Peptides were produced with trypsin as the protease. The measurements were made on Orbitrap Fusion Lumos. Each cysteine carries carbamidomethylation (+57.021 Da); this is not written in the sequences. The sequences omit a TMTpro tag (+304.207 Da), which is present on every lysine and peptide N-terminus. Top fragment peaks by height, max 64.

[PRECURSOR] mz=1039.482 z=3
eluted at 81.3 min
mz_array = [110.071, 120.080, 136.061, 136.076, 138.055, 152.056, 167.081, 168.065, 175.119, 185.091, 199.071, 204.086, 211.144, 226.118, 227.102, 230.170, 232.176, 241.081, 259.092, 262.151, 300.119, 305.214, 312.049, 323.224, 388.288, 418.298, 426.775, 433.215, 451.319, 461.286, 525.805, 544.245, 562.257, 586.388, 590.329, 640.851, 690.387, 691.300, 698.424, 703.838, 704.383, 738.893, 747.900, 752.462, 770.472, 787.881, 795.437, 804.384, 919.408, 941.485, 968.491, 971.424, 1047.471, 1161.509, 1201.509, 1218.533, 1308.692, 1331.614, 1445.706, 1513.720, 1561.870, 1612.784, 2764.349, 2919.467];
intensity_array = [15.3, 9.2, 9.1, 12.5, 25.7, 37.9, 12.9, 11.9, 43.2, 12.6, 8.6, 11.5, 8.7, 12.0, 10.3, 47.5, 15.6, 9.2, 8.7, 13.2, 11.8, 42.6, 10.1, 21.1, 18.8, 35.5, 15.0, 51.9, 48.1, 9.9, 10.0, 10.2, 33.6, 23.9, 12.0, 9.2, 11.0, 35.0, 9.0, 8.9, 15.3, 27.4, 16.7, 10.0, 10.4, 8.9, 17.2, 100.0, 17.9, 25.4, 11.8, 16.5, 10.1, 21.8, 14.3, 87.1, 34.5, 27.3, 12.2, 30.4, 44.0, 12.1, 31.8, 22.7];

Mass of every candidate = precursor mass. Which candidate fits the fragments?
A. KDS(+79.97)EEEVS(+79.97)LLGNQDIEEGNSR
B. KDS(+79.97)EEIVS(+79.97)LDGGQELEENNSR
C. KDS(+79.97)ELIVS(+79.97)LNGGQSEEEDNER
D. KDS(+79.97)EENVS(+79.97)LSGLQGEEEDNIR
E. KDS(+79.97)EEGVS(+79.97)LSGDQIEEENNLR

Option A. Match counts for b and y ions: 13 for A, 3 for B, 2 for C, 2 for D and 2 for E.

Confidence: confident, 99%
Fragment assignments:
y7	804.384
y11	1218.533
y4	433.215
y1	175.119
cleaved tag	305.214
y6	691.300
b6-H3PO4	1308.692
y5	562.257
y14-H3PO4	1513.720
y12	1331.614
y10	1161.509
y8	919.408
b7-H3PO4^2	704.383
b2^2	426.775
y11-NH3	1201.509
y2	262.151
y15-H3PO4	1612.784
b5-H3PO4^2	590.329
y5-H2O	544.245
y9	1047.471
b4-H3PO4^2	525.805
b3-H3PO4^2	461.286
internal EE-H2O	241.081
b8-H3PO4^2	787.881
b6^2	703.838
internal EE	259.092